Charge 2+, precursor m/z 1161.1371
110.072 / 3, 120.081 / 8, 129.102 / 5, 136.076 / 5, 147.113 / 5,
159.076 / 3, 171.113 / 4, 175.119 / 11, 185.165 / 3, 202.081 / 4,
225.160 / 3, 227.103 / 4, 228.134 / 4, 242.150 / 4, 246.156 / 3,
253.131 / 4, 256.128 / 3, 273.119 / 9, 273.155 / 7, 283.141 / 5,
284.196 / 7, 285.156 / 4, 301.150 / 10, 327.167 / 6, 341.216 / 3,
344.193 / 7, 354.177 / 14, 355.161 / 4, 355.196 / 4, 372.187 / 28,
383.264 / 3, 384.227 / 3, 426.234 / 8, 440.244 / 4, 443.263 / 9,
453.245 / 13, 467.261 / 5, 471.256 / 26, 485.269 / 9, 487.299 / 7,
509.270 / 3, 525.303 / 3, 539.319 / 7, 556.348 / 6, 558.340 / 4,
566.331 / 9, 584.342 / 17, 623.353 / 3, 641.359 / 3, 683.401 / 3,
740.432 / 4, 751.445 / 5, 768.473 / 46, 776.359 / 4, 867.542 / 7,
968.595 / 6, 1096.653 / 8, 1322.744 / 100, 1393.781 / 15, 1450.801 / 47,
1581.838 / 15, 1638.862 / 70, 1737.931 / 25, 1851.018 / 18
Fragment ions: 175.119 [y1], 246.156 [y2], 487.299 [y5], 558.340 [y6], 768.473 [y8], 867.542 [y9], 968.595 [y10], 1096.653 [y11], 1322.744 [y13], 1393.781 [y14], 1450.801 [y15], 1581.838 [y16], 1638.862 [y17], 1737.931 [y18], 1851.018 [y19], 202.081 [b3], 301.150 [b4], 372.187 [b5], 471.256 [b6], 584.342 [b7], 740.432 [b9], 751.445 [y8-NH3], 283.141 [b4-H2O], 354.177 [b5-H2O], 453.245 [b6-H2O], 566.331 [b7-H2O], 273.155 [a4], 344.193 [a5], 443.263 [a6], 556.348 [a7], 171.113 [internal-VA], 227.103 [internal-PE], 228.134 [internal-GVA], 242.150 [internal-LAG], 284.196 [internal-AVL], 285.156 [internal-GGVA], 355.161 [internal-PEQ], 383.264 [internal-VAVL], 426.234 [internal-QTVP]
Match: SGGVAVLVGMGAPEQTVPLAGALAR
Chance of being right: 0.99
Mods: none | Elemental formula: C101H173N29O31S | Explained intensity: 84% | Bonds covered: 18 of 24 | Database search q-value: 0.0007 | Precursor neutral mass: 2320.260 Da | Order not shown by the fragments: S1-G3, P13-E14, P18-L19, G21-L23

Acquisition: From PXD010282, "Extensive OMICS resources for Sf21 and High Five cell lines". The study's record names Spodoptera frugiperda and Trichoplusia ni. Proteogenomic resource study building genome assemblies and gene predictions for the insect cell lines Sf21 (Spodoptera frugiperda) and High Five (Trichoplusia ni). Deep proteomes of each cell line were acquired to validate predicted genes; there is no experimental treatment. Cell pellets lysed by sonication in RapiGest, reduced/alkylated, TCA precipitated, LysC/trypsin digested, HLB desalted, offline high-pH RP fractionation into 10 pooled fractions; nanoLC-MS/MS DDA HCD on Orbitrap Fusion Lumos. Sample conditions: strain: Sf21; material: cells; extract: tryptic peptides, high pH reversed-phase prefractionated; method: MaxQuant Andromeda peak list, HCD FTMS. Protein cleavage by trypsin. Where isotope peaks gave a fragment's charge, it was converted to its singly charged m/z.